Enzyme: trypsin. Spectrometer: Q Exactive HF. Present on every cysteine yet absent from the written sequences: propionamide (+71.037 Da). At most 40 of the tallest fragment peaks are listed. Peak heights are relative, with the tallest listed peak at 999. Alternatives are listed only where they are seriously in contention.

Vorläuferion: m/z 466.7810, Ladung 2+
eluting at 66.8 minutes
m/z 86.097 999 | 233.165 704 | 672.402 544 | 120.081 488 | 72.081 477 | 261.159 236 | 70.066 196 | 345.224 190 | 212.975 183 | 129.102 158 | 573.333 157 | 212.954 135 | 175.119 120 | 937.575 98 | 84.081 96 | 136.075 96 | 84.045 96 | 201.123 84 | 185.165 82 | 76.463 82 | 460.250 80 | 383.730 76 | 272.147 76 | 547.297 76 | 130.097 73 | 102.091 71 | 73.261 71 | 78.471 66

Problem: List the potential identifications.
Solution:
1. FIVIDGLR	confident, 99%

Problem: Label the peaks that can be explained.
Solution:
175.119,y1+
345.224,y3+
460.250,y4+
573.333,y5+
672.402,y6+
261.159,b2+
233.165,a2+
72.081,immonium V
86.097,immonium L/I
120.081,immonium F